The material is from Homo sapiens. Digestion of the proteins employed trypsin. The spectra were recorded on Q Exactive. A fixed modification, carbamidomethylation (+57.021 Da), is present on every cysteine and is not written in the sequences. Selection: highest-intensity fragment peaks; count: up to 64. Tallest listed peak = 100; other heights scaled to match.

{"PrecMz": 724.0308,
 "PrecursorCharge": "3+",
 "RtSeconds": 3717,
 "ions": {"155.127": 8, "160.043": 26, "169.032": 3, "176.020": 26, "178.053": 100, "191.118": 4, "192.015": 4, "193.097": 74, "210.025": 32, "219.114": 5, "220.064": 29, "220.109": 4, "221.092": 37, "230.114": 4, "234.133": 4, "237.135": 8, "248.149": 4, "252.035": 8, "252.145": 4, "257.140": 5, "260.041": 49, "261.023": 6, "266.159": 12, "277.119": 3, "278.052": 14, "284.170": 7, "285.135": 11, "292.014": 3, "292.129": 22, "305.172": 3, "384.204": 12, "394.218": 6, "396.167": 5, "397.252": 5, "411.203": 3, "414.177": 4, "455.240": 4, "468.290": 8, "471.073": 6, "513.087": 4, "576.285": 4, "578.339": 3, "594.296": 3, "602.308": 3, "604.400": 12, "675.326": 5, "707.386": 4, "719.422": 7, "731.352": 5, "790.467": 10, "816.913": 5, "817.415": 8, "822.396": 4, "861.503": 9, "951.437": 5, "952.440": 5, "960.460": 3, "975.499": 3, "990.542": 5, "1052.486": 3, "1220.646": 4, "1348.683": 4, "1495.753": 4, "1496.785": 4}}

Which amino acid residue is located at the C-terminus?
Lysine, K.

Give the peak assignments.
y1 155.13, a2 193.10, b2 221.09, y2-18 266.16, y2 284.17, b3 292.13, int. FVH 384.20, int. AADK(+8.01) 394.22, int. HFE-18 396.17, y3 397.25, int. HFE 414.18, int. AFVH 455.24, y4 468.29, y5 604.40, b6 675.33, y6 719.42, y7 790.47, y14^2+ 816.91, y14^2+ 13C 817.42, b7 822.40, y8 861.50, b8 951.44, b8 13C 952.44, y17^2+ 975.50, y9 990.54, b9 1052.49, y12 1348.68, y13 1495.75

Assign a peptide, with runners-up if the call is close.
GYAFVHFETQEAADK(+8.01)AIEK(+8.01)
ID confidence: 99%

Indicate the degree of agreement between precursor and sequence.
Theory gives m/z 724.0311; the error is then -0.4 ppm.